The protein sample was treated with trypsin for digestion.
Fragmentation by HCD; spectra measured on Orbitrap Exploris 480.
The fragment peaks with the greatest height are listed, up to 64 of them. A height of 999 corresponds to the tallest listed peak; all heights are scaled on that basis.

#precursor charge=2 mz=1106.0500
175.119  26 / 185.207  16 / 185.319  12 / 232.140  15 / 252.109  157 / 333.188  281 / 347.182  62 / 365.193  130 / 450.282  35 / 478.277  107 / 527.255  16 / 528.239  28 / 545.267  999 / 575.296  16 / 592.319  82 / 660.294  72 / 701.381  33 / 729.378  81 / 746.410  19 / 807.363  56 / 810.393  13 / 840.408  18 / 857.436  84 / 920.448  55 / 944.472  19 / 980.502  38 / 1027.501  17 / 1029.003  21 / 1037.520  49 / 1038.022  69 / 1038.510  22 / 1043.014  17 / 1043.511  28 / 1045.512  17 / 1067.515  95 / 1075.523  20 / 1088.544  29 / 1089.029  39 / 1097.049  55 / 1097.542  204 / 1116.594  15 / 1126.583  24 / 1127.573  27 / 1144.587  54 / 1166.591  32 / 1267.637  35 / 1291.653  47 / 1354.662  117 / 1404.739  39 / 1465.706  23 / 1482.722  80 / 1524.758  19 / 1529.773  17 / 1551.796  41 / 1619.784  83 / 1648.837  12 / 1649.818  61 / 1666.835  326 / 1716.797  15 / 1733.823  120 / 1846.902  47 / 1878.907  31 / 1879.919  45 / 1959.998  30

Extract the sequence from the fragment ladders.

Precursor m/z 1106.0500, charge 2+, neutral mass 2210.085 Da.

Starting from water plus a proton (19.018), the y series reads from the C-terminus:
y1 175.119: +156.101 = R
y2 232.140: +57.021 = G
y3 333.188: +101.048 = T
y5 545.267: +212.079 = a gap that fits D + P (order open)
y6 660.294: +115.027 = D
y7 807.363: +147.069 = F
y8 920.448: +113.085 = L/I
y9 1067.515: +147.067 = F
y10 1166.591: +99.076 = V
y11 1267.637: +101.046 = T
y12 1354.662: +87.025 = S
y13 1482.722: +128.060 = Q
y14 1619.784: +137.062 = H
y15 1733.823: +114.039 = N
y16 1846.902: +113.079 = L/I
y17 1959.998: +113.096 = L/I
Last y ion to MH+: 251.09 = a gap that fits H + N (order open)

From a start of one proton (1.007), the b ions read from the N-terminal end:
b2 252.109: +251.102 = a gap that fits H + N (order open)
b3 365.193: +113.084 = L/I
b4 478.277: +113.084 = L/I
b5 592.319: +114.042 = N
b6 729.378: +137.059 = H
b7 857.436: +128.058 = Q
b8 944.472: +87.036 = S
b9 1045.512: +101.040 = T
b10 1144.587: +99.075 = V
b11 1291.653: +147.066 = F
b12 1404.739: +113.086 = L/I
b13 1551.796: +147.057 = F
b14 1666.835: +115.039 = D
b16 1878.907: +212.072 = a gap that fits D + P (order open)
Remaining mass between the last b ion and MH+ - H2O: 314.18 = a gap that fits K + W (order open)

These singly charged ions give only part of the sequence: (251.102 Da)LLNHQSTVFLFD(212.072 Da)TGR. L is written for L/I.

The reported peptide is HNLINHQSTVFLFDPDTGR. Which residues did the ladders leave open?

251.102 Da is HN, whose residues add up to 251.102.
212.072 Da is PD, whose residues add up to 212.080.
Its calculated mass is 2210.087 Da, and the precursor gives 2210.085.

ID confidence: 99%
Peaks accounted for: y1 = 175.119; y2 = 232.140; b2 = 252.109; y3 = 333.188; b3-H2O = 347.182; b3 = 365.193; a4 = 450.282; b4 = 478.277; y5-H2O = 527.255; y5-NH3 = 528.239; y5 = 545.267; b5-NH3 = 575.296; b5 = 592.319; y6 = 660.294; a6 = 701.381; b6 = 729.378; y7 = 807.363; y14^2+ = 810.393; b7-NH3 = 840.408; b7 = 857.436; y8 = 920.448; b8 = 944.472; y17^2+ = 980.502; b9-H2O = 1027.501; y18-NH3^2+ = 1029.003; y18^2+ = 1037.520; y18^2+ 13C = 1038.022; b9 = 1045.512; y9 = 1067.515; prec-H2O^2+ = 1097.049; prec-NH3^2+ = 1097.542; a10 = 1116.594; b10-H2O = 1126.583; b10 = 1144.587; y10 = 1166.591; y11 = 1267.637; b11 = 1291.653; y12 = 1354.662; b12 = 1404.739; y13-NH3 = 1465.706; y13 = 1482.722; b13 = 1551.796; y14 = 1619.784; b14-NH3 = 1649.818; b14 = 1666.835; y15-NH3 = 1716.797; y15 = 1733.823; y16 = 1846.902; b16 = 1878.907; b16 13C = 1879.919; y17 = 1959.998